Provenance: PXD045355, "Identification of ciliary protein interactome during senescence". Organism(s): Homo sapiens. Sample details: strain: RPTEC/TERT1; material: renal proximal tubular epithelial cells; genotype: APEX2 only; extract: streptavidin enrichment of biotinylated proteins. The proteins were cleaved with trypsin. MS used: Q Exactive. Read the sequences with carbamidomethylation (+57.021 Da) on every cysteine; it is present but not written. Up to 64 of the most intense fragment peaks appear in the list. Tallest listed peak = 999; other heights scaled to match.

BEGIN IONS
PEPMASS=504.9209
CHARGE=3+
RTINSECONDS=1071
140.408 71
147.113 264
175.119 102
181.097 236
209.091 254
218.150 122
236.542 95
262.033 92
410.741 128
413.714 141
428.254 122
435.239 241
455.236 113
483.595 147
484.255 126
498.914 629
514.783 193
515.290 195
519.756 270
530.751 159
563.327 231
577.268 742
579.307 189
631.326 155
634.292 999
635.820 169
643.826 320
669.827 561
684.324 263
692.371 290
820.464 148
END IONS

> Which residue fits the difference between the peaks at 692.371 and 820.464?
The residue matching the gap of 128.093 is lysine (K), residue mass 128.095.

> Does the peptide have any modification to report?
No, nothing to report.

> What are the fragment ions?
175.12 y1, 435.24 y3, 563.33 y4, 692.37 y5, 820.46 y6, 410.74 y6++, 514.78 y8++, 579.31 y9++, 643.83 y10++, 669.83 b11++, 209.09 b2-H2O, 530.75 b9-H2O++, 498.91 precursor-H2O+++

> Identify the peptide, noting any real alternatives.
1. EPEEAHKEKPYR | 0.99

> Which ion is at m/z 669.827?
m/z 669.827 corresponds to b11++, i.e. the first 11 residues (EPEEAHKEKPY), charge 2+.

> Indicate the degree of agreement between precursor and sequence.
Calc. m/z 504.9196, error +2.7 ppm.

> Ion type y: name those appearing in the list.
y1, y3, y4, y5, y6, y8, y9 and y10.